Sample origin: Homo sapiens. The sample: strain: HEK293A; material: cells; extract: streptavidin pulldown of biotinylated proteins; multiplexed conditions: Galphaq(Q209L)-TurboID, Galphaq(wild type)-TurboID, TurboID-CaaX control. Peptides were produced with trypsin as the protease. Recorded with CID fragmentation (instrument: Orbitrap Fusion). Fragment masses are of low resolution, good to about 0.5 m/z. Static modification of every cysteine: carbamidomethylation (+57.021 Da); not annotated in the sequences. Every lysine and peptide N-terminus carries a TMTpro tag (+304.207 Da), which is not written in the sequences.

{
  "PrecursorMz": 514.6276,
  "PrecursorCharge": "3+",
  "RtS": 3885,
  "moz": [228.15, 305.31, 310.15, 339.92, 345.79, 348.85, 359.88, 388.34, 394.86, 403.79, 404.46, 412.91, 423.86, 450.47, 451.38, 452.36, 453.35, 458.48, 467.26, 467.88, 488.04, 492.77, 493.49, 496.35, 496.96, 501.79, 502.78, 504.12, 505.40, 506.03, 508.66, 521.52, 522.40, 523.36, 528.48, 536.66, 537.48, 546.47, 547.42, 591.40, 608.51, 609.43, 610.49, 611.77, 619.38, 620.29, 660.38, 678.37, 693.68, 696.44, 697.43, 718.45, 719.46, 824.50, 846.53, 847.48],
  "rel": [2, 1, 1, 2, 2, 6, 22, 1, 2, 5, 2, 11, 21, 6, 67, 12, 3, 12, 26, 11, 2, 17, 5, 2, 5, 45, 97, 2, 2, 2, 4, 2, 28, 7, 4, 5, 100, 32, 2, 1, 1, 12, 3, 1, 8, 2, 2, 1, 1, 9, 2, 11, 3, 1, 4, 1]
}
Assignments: y1 +K 451.38, y2 +A 522.40, y3 +S 609.43, y4 +S 696.44, y4++ 348.85, y5 +Q 824.50, y5++ 412.91, b3 +GQE 619.38, b4 +V 718.45, b4++ 359.88, b5 +Q 846.53, b5++ 423.86, b6++ +S 467.26, b8++ +SA 546.47, y5-H2O++ 403.79, b6-H2O++ 458.48, b7-H2O++ 501.79, b8-H2O++ 537.48, y1 iso1 452.36, y2 iso1 523.36, y3 iso1 610.49, b3 iso1 620.29, y4 iso1 697.43, b4 iso1 719.46, b5 iso1 847.48
Likeliest peptide: GQEVQSSAK
Probability: 99%
Next best: nothing close
Theoretical neutral mass: 1540.8706 Da; Mass error: -6.2 ppm; Taxon: Homo sapiens; Observed mass: 1540.861 Da; Order not shown by the fragments: G1-E3